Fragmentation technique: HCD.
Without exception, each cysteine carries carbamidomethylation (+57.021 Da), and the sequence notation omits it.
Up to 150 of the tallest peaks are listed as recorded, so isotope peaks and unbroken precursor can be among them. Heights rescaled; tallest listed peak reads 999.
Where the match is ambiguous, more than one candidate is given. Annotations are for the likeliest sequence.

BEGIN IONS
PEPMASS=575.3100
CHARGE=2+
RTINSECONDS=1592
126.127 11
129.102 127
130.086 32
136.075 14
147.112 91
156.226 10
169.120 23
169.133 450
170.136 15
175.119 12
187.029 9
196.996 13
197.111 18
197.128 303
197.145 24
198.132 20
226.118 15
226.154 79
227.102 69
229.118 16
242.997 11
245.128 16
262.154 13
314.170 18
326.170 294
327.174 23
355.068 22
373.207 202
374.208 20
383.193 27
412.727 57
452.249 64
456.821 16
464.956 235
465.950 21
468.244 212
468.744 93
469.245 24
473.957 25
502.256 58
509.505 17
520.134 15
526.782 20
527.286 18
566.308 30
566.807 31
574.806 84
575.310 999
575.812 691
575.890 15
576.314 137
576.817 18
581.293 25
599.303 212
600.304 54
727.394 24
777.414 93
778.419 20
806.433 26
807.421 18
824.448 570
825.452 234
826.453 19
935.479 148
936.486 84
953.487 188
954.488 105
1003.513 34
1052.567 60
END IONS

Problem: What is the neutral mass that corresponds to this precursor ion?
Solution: In daltons, 1148.605, from (m/z − 1.00728) × 2.

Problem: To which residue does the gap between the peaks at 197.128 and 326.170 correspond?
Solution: That is a gap of 129.042, so it matches glutamate (E) (residue mass 129.043).

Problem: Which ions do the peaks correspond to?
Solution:
129.102	y1-H2O+
130.086	y1-NH3+
147.112	y1+
169.133	a2+
170.136	a2+ M+1
197.128	b2+
198.132	b2+ M+1
226.154	int. PK
227.102	int. EP
229.118	int. VE
326.170	b3+
327.174	b3+ M+1
373.207	y3+
374.208	y3+ M+1
412.727	y7++
452.249	int. EPKP
468.244	y8-H2O++
468.744	y8-H2O++ M+1
469.245	y8-H2O++ M+2
502.256	y4+
526.782	y9++
527.286	y9++ M+1
566.308	precursor-H2O++
566.807	precursor-H2O++ M+1
575.310	precursor++
575.812	precursor++ M+1
576.314	precursor++ M+2
576.817	precursor++ M+3
581.293	y5-H2O+
599.303	y5+
600.304	y5+ M+1
727.394	y6+
777.414	b7+
778.419	b7+ M+1
806.433	y7-H2O+
807.421	y7-NH3+
824.448	y7+
825.452	y7+ M+1
826.453	y7+ M+2
935.479	y8-H2O+
936.486	y8-H2O+ M+1
953.487	y8+
954.488	y8+ M+1
1003.513	b9+
1052.567	y9+

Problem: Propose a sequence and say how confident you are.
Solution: PVEPKPEPEK
Probability correct: 0.99

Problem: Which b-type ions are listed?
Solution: b2, b3, b7 and b9.

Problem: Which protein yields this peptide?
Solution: Nuclear receptor coactivator 4 (NCOA4, Q13772), residues 443 to 452.